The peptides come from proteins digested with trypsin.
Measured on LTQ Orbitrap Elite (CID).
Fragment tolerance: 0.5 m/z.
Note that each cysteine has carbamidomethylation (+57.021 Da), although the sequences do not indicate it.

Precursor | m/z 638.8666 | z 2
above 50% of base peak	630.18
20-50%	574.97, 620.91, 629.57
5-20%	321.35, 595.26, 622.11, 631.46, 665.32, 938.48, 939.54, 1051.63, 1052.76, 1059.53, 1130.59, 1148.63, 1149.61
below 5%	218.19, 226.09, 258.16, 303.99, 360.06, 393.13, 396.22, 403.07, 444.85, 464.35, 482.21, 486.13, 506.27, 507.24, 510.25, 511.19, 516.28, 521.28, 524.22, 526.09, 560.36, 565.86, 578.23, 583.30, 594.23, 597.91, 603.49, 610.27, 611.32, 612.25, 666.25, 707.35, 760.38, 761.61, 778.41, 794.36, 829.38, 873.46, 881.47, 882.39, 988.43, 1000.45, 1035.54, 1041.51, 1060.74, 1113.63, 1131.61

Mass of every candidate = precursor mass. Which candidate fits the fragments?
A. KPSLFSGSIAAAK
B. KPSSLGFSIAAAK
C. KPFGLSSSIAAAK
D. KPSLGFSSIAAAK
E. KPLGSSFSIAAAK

The answer is E. The counts of b and y ions that match are 13 for A, 14 for B, 14 for C, 15 for D and 18 for E.

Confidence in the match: 99%
Annotation: precursor-18(2+) at 630.18, y12(2+) at 574.97, y10 at 938.48, y12 at 1148.63, y11 at 1051.63, b12 at 1130.59, y10 iso1 at 939.54, y12 iso1 at 1149.61, y11 iso1 at 1052.76, b11 at 1059.53, b3-18 at 321.35, y4 at 360.06, y8 at 794.36, y9 at 881.47, b10 at 988.43, y6 at 560.36, b12-17 at 1113.63, b2 at 226.09, y7 at 707.35, y2 at 218.19, b4 at 396.22, y9 iso1 at 882.39, b11-18 at 1041.51